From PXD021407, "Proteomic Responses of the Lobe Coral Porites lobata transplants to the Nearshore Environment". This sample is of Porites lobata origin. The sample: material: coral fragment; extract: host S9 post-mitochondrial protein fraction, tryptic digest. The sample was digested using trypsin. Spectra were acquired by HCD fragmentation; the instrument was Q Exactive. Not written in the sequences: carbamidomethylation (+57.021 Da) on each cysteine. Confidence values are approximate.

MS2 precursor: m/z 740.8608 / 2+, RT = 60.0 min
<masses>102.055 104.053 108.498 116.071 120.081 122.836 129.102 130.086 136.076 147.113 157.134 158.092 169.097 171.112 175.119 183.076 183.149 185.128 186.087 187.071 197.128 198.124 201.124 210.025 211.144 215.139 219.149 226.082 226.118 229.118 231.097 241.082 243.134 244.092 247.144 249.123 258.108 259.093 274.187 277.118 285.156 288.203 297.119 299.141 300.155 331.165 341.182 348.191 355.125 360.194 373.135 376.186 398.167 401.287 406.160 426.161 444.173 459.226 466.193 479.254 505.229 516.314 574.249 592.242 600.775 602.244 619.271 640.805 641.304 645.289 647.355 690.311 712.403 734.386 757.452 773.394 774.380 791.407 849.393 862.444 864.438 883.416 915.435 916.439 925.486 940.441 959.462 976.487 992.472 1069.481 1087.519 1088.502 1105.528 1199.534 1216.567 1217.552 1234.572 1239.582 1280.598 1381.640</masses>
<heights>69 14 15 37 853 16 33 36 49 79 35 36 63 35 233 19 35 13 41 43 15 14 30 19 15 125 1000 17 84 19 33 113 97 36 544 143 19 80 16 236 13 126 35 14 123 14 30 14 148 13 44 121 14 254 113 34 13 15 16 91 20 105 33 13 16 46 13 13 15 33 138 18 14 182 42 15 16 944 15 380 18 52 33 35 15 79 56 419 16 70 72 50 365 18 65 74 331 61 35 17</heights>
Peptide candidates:
* VFEENAGSMDILR | very strong
Modified residues: none | Calculated monoisotopic mass: 1479.7028 Da | Share of listed intensity explained: 80% | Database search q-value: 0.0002 | From protein: Caspase-3 (PLOB_00009154, A0ABN8QRM9)
Annotation:
219.149 a2
791.407 y7
120.081 Imm-F
247.144 b2
976.487 y9
862.444 y8
1105.528 y10
1234.572 y11
401.287 y3
277.118 FE internal
175.119 y1
734.386 y6
355.125 EEN-18 internal
249.123 FE-28 internal
647.355 y5
288.203 y2
376.186 b3
241.082 EE-18 internal
406.160 FEE internal
516.314 y4
259.093 EE internal
1217.552 y11-17
1087.519 y10-18
102.055 Imm-E
1216.567 y11-18
959.462 y9-17
1088.502 y10-17
602.244 b5-17
373.135 EEN internal
186.087 NA internal
158.092 y1-17
244.092 EN internal
231.097 EE-28 internal
201.124 DI-28 internal
505.229 b4
229.118 DI internal
690.311 b6
1381.640 y12
226.082 EN-18 internal
774.380 y7-17
773.394 y7-18
104.053 Imm-M
348.191 a3
444.173 EENA internal
619.271 b5